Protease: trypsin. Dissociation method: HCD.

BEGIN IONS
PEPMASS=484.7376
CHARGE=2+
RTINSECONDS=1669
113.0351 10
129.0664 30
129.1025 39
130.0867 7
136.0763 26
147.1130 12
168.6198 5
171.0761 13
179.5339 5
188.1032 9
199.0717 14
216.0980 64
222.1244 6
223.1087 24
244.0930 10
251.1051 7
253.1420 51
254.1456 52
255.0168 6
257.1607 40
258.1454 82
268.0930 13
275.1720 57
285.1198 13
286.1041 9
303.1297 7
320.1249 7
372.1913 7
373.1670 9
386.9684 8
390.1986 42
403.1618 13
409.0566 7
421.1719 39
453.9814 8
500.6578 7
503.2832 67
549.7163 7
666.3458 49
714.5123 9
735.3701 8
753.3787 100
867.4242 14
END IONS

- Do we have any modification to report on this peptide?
  Modifications to report: none.

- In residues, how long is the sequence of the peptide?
  8 residues in total.

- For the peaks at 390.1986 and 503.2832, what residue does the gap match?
  gap=113.0846; residue=leucine or isoleucine (L/I); residue mass=113.0841

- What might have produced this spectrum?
  1. TNSYLDQK	99%

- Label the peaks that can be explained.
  [(147.11, "y1"), (275.17, "y2"), (390.20, "y3"), (503.28, "y4"), (666.35, "y5"), (753.38, "y6"), (867.42, "y7"), (216.10, "b2"), (303.13, "b3"), (129.10, "y1-H2O"), (130.09, "y1-NH3"), (257.16, "y2-H2O"), (258.15, "y2-NH3"), (372.19, "y3-H2O"), (735.37, "y6-H2O"), (199.07, "b2-NH3"), (285.12, "b3-H2O"), (286.10, "b3-NH3"), (188.10, "a2"), (223.11, "internal SY-CO"), (244.09, "internal DQ"), (251.11, "internal SY"), (136.08, "Y immonium")]

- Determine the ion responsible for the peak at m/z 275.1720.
  What appears at m/z 275.1720 is y2, namely the last 2 residues (QK), charge 1+.

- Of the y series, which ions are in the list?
  y1, y2, y3, y4, y5, y6 and y7.

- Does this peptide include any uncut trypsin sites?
  None.